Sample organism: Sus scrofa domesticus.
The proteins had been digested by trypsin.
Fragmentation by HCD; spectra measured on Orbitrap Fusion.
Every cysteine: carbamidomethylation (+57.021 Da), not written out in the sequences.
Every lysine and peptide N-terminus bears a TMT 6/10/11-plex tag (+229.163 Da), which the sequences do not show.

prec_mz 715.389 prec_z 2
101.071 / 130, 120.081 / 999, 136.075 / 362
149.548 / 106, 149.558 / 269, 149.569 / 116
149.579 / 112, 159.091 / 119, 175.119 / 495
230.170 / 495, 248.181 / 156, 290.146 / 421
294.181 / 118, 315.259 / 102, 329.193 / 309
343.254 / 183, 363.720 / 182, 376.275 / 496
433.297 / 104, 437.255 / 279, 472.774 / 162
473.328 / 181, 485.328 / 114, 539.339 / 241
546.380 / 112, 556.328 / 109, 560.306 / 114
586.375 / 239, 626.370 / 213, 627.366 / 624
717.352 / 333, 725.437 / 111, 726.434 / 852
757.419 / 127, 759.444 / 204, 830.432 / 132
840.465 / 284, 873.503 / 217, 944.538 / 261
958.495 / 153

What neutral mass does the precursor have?
The expression (m/z − 1.00728) × 2 evaluates to 1428.763 Da.

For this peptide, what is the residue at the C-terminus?
Arginine, written R.

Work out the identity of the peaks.
175.12 -> y1 | 290.15 -> y2 | 717.35 -> y7 | 830.43 -> y8 | 958.50 -> y10 | 343.25 -> b1 | 315.26 -> a1 | 230.17 -> tag ion

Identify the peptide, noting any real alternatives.
LEGALGGVVDDR
Estimated confidence: high

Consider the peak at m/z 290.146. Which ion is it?
That peak, m/z 290.146, is y2: the last 2 residues (DR), charge 1+.

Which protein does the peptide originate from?
Dysferlin (A0A8D0WS70), residues 1146 to 1157 (shared; other genes: 68).